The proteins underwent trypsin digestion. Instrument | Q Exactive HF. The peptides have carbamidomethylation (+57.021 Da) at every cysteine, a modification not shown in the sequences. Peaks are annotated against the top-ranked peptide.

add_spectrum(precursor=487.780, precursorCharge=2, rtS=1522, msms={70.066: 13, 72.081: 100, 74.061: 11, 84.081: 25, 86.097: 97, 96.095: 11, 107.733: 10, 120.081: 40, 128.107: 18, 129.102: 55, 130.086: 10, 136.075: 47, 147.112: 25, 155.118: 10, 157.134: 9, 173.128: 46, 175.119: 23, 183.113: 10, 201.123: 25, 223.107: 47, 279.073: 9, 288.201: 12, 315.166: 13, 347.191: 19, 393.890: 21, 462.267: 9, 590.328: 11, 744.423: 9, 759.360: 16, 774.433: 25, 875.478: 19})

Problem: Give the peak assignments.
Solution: immonium V (72.081); immonium L/I (86.097); y1-H2O (129.102); a2 (173.128); y7 (774.433); immonium K-NH3 (84.081); y1 (147.112); b2 (201.123); y8 (875.478); y3 (347.191); int. SNL (315.166); immonium T (74.061); y1-NH3 (130.086); b2-H2O (183.113)

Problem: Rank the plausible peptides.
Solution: VTSNLLAEK (prob. 0.98)

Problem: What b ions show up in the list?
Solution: b2.

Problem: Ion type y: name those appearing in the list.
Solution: y1, y3, y7 and y8.

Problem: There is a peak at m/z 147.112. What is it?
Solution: Peak m/z 147.112 -> y1: the last residue (K), charge 1+.